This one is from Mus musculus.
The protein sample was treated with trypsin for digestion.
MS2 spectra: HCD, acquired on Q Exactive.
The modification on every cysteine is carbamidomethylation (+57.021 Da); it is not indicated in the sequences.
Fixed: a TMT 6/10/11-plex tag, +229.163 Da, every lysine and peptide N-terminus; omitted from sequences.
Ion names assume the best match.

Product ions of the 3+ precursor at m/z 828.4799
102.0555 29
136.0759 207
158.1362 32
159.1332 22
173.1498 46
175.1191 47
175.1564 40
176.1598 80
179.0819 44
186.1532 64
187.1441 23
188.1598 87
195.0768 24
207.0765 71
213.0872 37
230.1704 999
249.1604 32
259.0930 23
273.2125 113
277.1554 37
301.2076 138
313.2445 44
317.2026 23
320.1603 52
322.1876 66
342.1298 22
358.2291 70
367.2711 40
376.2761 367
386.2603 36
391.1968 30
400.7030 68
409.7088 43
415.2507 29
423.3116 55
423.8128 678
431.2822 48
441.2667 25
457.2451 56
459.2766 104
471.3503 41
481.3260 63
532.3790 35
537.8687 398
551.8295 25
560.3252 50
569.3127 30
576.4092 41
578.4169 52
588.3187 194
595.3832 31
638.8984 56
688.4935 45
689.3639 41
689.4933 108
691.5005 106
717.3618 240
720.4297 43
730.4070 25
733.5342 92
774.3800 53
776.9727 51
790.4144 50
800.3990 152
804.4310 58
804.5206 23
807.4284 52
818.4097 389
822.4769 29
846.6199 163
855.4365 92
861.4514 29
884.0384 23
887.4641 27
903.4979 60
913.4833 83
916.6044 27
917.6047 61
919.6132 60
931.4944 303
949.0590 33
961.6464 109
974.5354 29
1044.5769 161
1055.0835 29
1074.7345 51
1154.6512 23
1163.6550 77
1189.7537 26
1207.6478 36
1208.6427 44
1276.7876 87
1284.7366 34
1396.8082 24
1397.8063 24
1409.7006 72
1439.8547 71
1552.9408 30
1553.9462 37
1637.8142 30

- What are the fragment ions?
  230.1704 is tag ion | 423.8128 is y3^2+ | 537.8687 is y5^2+ | 818.4097 is b6 | 376.2761 is y1 | 931.4944 is b7 | 717.3618 is b5 | 136.0759 is imm. Y | 588.3187 is b4 | 846.6199 is y3 | 1044.5769 is b8 | 800.3990 is b6-18 | 301.2076 is b1 | 273.2125 is a1 | 961.6464 is y4 | 459.2766 is b3 | 733.5342 is y2 | 1276.7876 is y7 | 913.4833 is b7-18 | 1409.7006 is b11 | 1439.8547 is y8 | 358.2291 is b2 | 481.3260 is y4^2+ | 903.4979 is a7 | 638.8984 is y7^2+ | 1074.7345 is y5 | 776.9727 is y9^2+ | 560.3252 is a4 | 790.4144 is a6 | 431.2822 is a3 | 1208.6427 is b9 13C | 720.4297 is y8^2+ | 471.3503 is LK internal | 689.3639 is a5 | 367.2711 is y2^2+ | 277.1554 is LY internal | 1553.9462 is y9 13C | 1207.6478 is b9 | 249.1604 is LY-28 internal | 595.3832 is y6^2+ | 1637.8142 is b13 | 1552.9408 is y9 | 1055.0835 is y14-17^2+ | 822.4769 is precursor-18^3+ | 102.0555 is imm. E | 1189.7537 is y6 | 441.2667 is b3-18 | 884.0384 is y11^2+ | 259.0930 is EE internal

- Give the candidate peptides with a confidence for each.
  AGTEETILYSDIDLKK
Confidence in the match: secure, 99%

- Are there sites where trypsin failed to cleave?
  Missed after K15; count 1.